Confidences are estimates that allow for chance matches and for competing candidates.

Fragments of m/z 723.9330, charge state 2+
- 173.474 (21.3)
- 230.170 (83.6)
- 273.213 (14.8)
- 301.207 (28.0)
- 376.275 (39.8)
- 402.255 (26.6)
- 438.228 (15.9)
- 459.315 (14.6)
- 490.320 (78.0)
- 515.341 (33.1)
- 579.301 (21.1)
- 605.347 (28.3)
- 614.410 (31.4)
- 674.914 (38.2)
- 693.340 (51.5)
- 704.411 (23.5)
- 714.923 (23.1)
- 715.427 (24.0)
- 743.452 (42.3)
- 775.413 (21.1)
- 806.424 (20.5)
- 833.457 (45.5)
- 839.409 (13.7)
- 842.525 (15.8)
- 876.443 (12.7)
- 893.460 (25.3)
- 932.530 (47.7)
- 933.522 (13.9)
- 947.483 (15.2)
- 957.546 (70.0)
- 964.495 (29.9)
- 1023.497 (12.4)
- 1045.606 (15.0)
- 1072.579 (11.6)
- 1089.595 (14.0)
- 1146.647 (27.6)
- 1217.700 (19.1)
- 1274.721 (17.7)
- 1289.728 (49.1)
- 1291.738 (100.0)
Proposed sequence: [TMT6plex]-ATIVEVDNK[TMT6plex]
Conf.: near certain, 99%
Other contenders: none found
Theoretical neutral mass: 1445.8495 Da
Mass error: +1.3 ppm
Cleavages seen: 8 of 8
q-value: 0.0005
Fragment annotation:
- 173.474 (21.3) = unassigned
- 230.170 (83.6) = cleaved tag
- 273.213 (14.8) = a1
- 301.207 (28.0) = b1
- 376.275 (39.8) = y1
- 402.255 (26.6) = b2
- 438.228 (15.9) = unassigned
- 459.315 (14.6) = unassigned
- 490.320 (78.0) = y2
- 515.341 (33.1) = b3
- 579.301 (21.1) = unassigned
- 605.347 (28.3) = y3
- 614.410 (31.4) = b4
- 674.914 (38.2) = unassigned
- 693.340 (51.5) = unassigned
- 704.411 (23.5) = y4
- 714.923 (23.1) = parent-H2O 2+
- 715.427 (24.0) = parent-NH3 2+
- 743.452 (42.3) = b5
- 775.413 (21.1) = unassigned
- 806.424 (20.5) = unassigned
- 833.457 (45.5) = y5
- 839.409 (13.7) = unassigned
- 842.525 (15.8) = b6
- 876.443 (12.7) = unassigned
- 893.460 (25.3) = unassigned
- 932.530 (47.7) = y6
- 933.522 (13.9) = unassigned
- 947.483 (15.2) = unassigned
- 957.546 (70.0) = b7
- 964.495 (29.9) = unassigned
- 1023.497 (12.4) = unassigned
- 1045.606 (15.0) = y7
- 1072.579 (11.6) = unassigned
- 1089.595 (14.0) = unassigned
- 1146.647 (27.6) = y8
- 1217.700 (19.1) = unassigned
- 1274.721 (17.7) = unassigned
- 1289.728 (49.1) = unassigned
- 1291.738 (100.0) = unassigned

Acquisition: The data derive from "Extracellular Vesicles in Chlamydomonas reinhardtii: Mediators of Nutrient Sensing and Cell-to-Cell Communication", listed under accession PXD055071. Derived from Chlamydomonas reinhardtii. Experimental condition: material: extracellular vesicles from culture medium. Enzyme used for proteolysis: trypsin. Mass spectrometer: Orbitrap Fusion. Fragmentation method: HCD.